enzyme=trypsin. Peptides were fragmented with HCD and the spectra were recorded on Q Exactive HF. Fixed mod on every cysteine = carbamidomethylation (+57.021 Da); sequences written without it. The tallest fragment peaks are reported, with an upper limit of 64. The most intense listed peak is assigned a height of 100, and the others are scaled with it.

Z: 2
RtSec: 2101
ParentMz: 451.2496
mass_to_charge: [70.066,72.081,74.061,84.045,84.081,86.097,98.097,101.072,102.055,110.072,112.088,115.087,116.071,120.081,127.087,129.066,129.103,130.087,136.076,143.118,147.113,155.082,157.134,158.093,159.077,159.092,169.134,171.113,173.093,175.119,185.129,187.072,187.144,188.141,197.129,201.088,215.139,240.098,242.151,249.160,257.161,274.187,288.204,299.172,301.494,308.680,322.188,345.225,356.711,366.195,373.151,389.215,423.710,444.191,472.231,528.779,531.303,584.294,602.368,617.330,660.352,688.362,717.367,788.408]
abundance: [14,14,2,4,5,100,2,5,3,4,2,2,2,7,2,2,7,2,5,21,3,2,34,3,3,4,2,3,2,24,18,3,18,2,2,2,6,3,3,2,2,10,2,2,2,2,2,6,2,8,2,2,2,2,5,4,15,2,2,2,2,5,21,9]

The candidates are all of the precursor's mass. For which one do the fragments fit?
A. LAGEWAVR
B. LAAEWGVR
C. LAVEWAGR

(A)
Tally of matched b and y ions: 9 for A, 5 for B and 4 for C.

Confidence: near certain, 99%
Peak identities: [(175.119, "y1"), (274.187, "y2"), (345.225, "y3"), (531.303, "y4"), (660.352, "y5"), (717.367, "y6"), (788.408, "y7"), (185.129, "b2"), (242.151, "b3"), (158.093, "y1-NH3"), (257.161, "y2-NH3"), (157.134, "a2"), (101.072, "internal AG-CO"), (129.066, "internal AG"), (143.118, "internal AV-CO"), (159.077, "internal GE-CO"), (171.113, "internal AV"), (187.072, "internal GE"), (373.151, "internal GEW"), (444.191, "internal AGEW"), (72.081, "imm(V)"), (84.045, "imm(E-H2O)"), (86.097, "imm(L/I)"), (102.055, "imm(E)"), (112.088, "imm(R-NH3)"), (159.092, "imm(W)")]